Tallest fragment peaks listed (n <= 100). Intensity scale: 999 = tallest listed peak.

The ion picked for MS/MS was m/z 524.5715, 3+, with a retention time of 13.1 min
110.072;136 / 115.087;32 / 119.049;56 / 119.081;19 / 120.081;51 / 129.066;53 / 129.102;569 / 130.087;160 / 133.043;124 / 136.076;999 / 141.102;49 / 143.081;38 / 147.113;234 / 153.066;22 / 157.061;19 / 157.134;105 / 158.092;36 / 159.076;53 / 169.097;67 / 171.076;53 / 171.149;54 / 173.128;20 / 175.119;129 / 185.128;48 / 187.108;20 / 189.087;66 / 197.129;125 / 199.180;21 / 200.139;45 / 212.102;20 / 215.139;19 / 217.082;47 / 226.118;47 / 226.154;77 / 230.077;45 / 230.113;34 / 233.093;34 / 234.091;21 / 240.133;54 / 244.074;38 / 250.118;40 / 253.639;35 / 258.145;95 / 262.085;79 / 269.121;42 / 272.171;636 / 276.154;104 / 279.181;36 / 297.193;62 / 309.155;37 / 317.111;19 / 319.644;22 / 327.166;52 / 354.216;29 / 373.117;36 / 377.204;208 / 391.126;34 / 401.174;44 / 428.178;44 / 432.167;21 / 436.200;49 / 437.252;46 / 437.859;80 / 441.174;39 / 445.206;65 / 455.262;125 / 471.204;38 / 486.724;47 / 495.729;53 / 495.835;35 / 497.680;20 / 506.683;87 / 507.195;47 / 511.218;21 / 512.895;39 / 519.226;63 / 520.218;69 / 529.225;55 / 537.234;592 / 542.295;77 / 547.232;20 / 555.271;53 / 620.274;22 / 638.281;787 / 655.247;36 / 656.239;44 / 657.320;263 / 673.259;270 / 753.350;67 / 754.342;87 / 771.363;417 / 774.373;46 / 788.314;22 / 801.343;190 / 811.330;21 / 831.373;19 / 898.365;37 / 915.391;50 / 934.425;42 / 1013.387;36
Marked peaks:
y1 +K	147.113
y2 +E	276.154
y3 +T	377.204
y4 +C(cam)	537.234
y4²⁺	269.121
y5 +T	638.281
y5²⁺	319.644
y6 +Y	801.343
y6²⁺	401.174
y7 +N	915.391
b2 +KP	226.154
b3 +A	297.193
b4 +G	354.216
b5 +T	455.262
b6 +S	542.295
b7 +D	657.320
b8 +N	771.363
b9 +Y	934.425
y1-H2O	129.102
y1-NH3	130.087
y2-H2O	258.145
y4-H2O	519.226
y5-H2O	620.274
y7-NH3	898.365
y8-NH3	1013.387
y8-NH3²⁺	507.195
b3-H2O	279.181
b4-NH3²⁺	169.097
b5-H2O	437.252
b8-H2O	753.350
b8-NH3	754.342
internal AG	129.066
internal GT	159.076
internal TS-H2O	171.076
internal TS	189.087
internal AGT-H2O	212.102
internal PAG	226.118
internal DN	230.077
internal AGT	230.113
internal TC(cam)-CO	234.091
internal TC(cam)-H2O	244.074
internal TC(cam)	262.085
internal SDN	317.111
internal PAGT	327.166
internal C(cam)TE-H2O	373.117
internal C(cam)TE	391.126
internal PAGTSD	529.225
immonium C(cam)	133.043
immonium Y	136.076
Proposed peptides:
1) KPAGTSDNYTC(cam)TEK (prob. 0.99)
PTMs: carbamidomethylation on C11 | Mass error: -0.4 ppm | Intensity explained: 67% | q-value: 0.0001 | Order not fixed by the main ion series: K1-P2

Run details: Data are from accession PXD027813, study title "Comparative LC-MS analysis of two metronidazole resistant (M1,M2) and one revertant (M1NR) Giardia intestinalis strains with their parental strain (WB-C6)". Sample: Giardia lamblia ATCC 50803. Sample details: material: trophozoite cells; medium: TYI-S-33; strain: WB-C6; genotype: parental, metronidazole sensitive. The digest was prepared with trypsin. The measurements used Q Exactive Plus as the mass spectrometer and HCD for fragmentation.